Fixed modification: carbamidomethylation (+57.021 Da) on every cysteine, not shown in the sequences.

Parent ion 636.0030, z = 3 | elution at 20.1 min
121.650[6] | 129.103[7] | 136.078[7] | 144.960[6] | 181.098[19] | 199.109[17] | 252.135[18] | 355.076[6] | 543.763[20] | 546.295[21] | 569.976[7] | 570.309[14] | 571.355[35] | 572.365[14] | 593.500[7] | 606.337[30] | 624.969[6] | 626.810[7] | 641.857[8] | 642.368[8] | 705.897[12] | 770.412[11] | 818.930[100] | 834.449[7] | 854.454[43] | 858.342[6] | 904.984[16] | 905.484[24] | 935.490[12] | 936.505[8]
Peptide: PTAPEQAPAPARPYQGVR
Match confidence: fairly high
Chemical formula: C84H132N26O25
Calculated mass: 1904.9857 Da
Matched intensity: 66%
Backbone bonds with an ion: 7 of 17
Source protein: POU domain class 2-associating factor 1 (POU2AF1, Q16633)
Species: Homo sapiens
Assigned peaks:
606.337 y11++
641.857 y12++
705.897 y13++
770.412 y14++
818.930 y15++
546.295 y15+++
854.454 y16++
569.976 y16+++
904.984 y17++
199.109 b2
181.098 b2-H2O
252.135 b3-H2O
136.078 immonium Y
905.484 y17++ M+1

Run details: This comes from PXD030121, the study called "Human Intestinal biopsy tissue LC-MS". The sample was taken from Homo sapiens. Conditions of this sample: material: colon biopsy tissue; clinical group: severe ulcerative colitis; treatment: none (no infliximab history). Cleaved with trypsin. The peptide ions were fragmented by HCD; the mass spectrometer was Orbitrap Exploris 480.